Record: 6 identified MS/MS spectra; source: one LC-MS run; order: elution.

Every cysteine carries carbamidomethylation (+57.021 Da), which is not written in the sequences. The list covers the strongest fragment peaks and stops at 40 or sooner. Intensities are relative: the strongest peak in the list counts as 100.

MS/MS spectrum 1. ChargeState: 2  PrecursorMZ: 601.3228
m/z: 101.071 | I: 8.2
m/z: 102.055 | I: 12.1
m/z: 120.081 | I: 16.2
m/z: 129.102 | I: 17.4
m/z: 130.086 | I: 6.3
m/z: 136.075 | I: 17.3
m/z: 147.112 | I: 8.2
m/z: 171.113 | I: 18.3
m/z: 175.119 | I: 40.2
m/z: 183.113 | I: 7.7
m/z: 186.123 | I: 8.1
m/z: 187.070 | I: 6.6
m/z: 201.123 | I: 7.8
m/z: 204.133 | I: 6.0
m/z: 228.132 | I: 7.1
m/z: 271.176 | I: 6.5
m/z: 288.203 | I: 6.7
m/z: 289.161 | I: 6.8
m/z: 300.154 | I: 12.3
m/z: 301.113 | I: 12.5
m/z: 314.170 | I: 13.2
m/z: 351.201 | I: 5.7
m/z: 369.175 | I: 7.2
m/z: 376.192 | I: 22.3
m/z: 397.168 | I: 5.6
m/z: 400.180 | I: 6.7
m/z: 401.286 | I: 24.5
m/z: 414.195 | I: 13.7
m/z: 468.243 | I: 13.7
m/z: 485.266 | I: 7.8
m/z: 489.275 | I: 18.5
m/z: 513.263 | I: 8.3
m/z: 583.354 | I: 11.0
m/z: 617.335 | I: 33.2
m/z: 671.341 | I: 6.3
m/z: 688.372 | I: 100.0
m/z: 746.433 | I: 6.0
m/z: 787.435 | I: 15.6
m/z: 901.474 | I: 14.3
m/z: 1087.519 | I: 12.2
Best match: LGENVAQLSNR via the M+1 peak (very high, 99%)
Cleavages seen: 9 of 10
Order not shown by the fragments: L1-G2
Peaks accounted for:
- y6, 688.37
- y1, 175.12
- y5, 617.34
- y3, 376.19
- y4, 489.28
- b2, 171.11
- y7, 787.44
- y8, 901.47
- b4, 414.20
- internal-GEN, 301.11
- b3, 300.15
- imm(E), 102.06
- b5, 513.26
- imm(Q), 101.07
- internal-LS, 201.12
- a5, 485.27
- internal-LS-H2O, 183.11
- y2, 289.16
- internal-GENV, 400.18
- internal-GE, 187.07
- y6-NH3, 671.34
- b4-NH3, 397.17

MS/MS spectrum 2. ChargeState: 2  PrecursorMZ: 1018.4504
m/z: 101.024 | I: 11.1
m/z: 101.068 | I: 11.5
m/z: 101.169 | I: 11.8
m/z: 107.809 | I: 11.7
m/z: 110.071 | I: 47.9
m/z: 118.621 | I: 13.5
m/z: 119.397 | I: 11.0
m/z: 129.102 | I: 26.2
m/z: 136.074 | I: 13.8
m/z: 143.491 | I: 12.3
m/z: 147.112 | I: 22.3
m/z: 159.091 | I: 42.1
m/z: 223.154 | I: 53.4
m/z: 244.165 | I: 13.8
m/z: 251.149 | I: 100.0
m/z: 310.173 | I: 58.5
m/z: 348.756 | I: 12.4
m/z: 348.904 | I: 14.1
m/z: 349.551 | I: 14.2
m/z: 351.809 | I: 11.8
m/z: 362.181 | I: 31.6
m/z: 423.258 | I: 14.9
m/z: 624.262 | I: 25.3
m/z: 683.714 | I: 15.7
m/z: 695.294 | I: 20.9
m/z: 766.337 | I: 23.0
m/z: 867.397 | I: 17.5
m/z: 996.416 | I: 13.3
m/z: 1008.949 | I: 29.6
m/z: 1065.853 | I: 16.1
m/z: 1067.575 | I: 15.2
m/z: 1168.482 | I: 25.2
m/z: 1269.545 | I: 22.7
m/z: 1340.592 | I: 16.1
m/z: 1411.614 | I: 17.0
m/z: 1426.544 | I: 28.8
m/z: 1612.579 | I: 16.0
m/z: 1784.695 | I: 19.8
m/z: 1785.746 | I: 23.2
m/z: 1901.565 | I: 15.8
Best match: HLEEDAATEGDEEWIYK via the M+1 peak (very high, 99%)
Cleavages seen: 11 of 16
Protein's organism: Marchantia polymorpha
Order not shown by the fragments: H1-L2, E3-D5, G10-D11
Peaks accounted for:
- b2, 251.15
- y2, 310.17
- a2, 223.15
- imm(H), 110.07
- imm(W), 159.09
- b3-H2O, 362.18
- precursor-H2O²⁺, 1008.95
- b13, 1426.54
- y1-H2O, 129.10
- b5, 624.26
- b11, 1168.48
- b7, 766.34
- y10, 1269.55
- y1, 147.11
- b6, 695.29
- b8, 867.40
- y12, 1411.61
- y11, 1340.59
- y3, 423.26
- imm(Y), 136.07
- b9, 996.42

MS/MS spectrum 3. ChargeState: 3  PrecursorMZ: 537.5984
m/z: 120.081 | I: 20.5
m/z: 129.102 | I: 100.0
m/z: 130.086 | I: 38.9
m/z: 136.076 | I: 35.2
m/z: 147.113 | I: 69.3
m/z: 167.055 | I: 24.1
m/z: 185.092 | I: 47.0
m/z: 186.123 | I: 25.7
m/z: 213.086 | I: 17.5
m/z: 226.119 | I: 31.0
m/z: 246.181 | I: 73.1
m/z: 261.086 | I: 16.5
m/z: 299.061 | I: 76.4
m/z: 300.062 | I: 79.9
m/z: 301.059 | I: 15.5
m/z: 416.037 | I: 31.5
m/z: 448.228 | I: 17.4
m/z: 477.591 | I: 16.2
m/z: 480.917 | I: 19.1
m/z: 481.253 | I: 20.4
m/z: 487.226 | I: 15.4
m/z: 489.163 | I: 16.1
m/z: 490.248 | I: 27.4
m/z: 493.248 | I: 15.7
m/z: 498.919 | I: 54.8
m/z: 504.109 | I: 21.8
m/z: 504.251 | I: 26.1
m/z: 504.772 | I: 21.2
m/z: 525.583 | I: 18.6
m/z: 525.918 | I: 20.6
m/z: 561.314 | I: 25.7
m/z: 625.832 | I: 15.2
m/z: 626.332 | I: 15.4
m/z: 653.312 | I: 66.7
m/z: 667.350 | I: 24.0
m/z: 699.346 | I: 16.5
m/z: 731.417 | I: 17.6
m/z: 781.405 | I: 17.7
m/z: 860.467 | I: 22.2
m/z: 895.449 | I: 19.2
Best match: DPM(ox)ELLNKYDEVK via the M+1 peak (very high, 99%)
Cleavages seen: 11 of 12
Order not shown by the fragments: D10-E11
Peaks accounted for:
- y1-H2O, 129.10
- y2, 246.18
- y1, 147.11
- y5, 653.31
- y12³⁺, 498.92
- a2, 185.09
- y1-NH3, 130.09
- imm(Y), 136.08
- y4, 490.25
- y9²⁺, 561.31
- y11-CH4SO²⁺, 667.35
- y8²⁺, 504.77
- y7, 895.45
- y6, 781.41
- b2, 213.09
- y7²⁺, 448.23
- y11²⁺, 699.35
- b4, 489.16
- y10²⁺ 13C, 626.33
- y10²⁺, 625.83

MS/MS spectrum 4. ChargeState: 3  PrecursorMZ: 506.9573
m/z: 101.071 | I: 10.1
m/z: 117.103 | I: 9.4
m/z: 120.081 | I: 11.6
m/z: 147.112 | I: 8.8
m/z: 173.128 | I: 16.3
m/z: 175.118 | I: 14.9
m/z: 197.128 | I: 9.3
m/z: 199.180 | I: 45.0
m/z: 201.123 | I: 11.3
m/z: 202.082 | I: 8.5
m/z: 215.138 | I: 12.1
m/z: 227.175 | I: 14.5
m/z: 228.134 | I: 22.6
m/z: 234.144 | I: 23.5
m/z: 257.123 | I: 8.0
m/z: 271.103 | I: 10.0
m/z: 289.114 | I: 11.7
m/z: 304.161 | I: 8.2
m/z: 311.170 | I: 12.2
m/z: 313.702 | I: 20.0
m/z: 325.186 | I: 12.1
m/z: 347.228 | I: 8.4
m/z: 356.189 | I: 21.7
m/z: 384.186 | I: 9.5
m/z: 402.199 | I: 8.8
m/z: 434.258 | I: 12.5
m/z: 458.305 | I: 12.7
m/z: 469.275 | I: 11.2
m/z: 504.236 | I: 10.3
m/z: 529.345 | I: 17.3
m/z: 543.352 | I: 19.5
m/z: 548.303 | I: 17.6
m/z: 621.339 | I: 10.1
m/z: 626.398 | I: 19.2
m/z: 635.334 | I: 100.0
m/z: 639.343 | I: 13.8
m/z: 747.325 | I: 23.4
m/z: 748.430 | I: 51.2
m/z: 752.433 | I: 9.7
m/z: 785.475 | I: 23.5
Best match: VQQLTSLLSNSLSK via the M+1 peak (very high, 99%)
Cleavages seen: 9 of 13
Order not shown by the fragments: V1-Q2, T5-L8
Peaks accounted for:
- y6, 635.33
- internal-LL-CO, 199.18
- y2, 234.14
- b2, 228.13
- b3, 356.19
- y5, 548.30
- internal-SL-CO, 173.13
- internal-LL, 227.18
- b6-H2O, 639.34
- y4, 434.26
- internal-LT, 215.14
- internal-SNS, 289.11
- internal-SL, 201.12
- b4, 469.28
- imm(Q), 101.07
- internal-SNS-H2O, 271.10
- b7-H2O, 752.43
- internal-LT-H2O, 197.13
- internal-LSNS, 402.20
- y1, 147.11
- internal-SN, 202.08
- y3, 347.23
- internal-QQ, 257.12

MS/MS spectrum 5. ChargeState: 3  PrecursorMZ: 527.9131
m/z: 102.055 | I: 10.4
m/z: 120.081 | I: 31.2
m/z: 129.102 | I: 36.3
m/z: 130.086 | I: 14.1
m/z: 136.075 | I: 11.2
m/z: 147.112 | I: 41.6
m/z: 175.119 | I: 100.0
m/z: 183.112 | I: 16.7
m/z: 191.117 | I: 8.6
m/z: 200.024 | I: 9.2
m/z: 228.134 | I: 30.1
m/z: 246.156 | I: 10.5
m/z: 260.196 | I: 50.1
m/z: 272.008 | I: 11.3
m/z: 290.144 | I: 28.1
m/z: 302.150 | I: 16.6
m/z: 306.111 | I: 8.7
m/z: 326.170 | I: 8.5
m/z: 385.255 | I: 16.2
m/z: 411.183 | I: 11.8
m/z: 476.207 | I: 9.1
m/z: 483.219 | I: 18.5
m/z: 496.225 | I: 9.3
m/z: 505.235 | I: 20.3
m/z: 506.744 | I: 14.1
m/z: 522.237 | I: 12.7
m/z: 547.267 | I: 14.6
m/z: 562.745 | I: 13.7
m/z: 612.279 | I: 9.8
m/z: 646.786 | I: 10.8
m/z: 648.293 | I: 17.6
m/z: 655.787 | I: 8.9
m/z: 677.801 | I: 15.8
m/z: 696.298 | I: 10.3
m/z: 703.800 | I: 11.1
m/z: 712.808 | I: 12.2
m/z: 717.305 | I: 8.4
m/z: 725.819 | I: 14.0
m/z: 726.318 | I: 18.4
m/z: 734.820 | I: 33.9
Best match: INMVDLPLGATEDR + a calcium ion in place of two protons (+37.947 Da) (site open) (high, 90%)
Protein's organism: Marchantia polymorpha
Peaks accounted for:
- y1, 175.12
- y13²⁺, 734.82
- b2, 228.13
- y2, 290.14
- y13-H2O²⁺ 13C, 726.32
- y6, 648.29
- y12²⁺, 677.80
- y13-H2O²⁺, 725.82
- y10²⁺, 562.75
- precursor-NH3³⁺, 522.24
- imm(E), 102.06
- y11²⁺, 612.28

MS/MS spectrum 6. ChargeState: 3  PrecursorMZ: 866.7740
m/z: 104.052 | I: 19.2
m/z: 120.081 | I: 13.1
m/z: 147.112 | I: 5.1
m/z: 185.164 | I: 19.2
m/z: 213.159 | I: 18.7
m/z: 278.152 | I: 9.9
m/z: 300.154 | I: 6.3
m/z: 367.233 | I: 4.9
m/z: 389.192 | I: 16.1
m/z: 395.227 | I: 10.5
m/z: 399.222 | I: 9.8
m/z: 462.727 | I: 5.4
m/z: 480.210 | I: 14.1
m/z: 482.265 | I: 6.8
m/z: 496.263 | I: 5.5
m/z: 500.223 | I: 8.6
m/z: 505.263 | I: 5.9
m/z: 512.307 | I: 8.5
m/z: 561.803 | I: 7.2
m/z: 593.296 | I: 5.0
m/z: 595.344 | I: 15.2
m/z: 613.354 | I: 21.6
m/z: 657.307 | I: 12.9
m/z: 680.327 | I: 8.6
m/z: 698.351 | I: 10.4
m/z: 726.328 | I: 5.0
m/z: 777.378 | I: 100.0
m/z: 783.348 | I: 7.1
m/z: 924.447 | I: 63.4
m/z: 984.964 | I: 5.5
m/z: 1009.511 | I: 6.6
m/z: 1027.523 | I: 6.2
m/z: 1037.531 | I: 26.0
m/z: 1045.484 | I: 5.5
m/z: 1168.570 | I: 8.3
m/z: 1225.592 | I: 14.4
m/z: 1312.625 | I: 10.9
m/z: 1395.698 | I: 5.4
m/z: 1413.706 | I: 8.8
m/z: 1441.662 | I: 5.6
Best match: VLADLTP(ox)ESTLESGMLFPSISDMK via the M+1 peak (high, 85%)
Cleavages seen: 16 of 23
Order not shown by the fragments: V1-L2, A3-D4, P7-L11, S21-D22
Peaks accounted for:
- y7, 777.38
- y8, 924.45
- y9, 1037.53
- b6, 613.35
- a2, 185.16
- imm(M), 104.05
- b2, 213.16
- y7²⁺, 389.19
- b6-H2O, 595.34
- y11, 1225.59
- y4, 480.21
- imm(F), 120.08
- y12, 1312.63
- y2, 278.15
- b4, 399.22
- y6, 680.33
- b5, 512.31
- y10, 1168.57
- internal-LAD, 300.15
- y13, 1441.66
- y8²⁺, 462.73
- y1, 147.11
- y5, 593.30

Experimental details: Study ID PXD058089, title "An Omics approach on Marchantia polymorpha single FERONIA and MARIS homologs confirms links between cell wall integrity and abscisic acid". The sample is from Marchantia polymorpha. Sample details: run type: fraction series; material: thallus with rhizoids; pooled conditions: Tak-1, Tak-2, Mpfer-1, Mpmri-1; extract: strong cation exchange fractionation; fraction: SCX fraction 6. enzyme=trypsin. The mass spectrometer used was Q Exactive Plus, with HCD as the fragmentation method.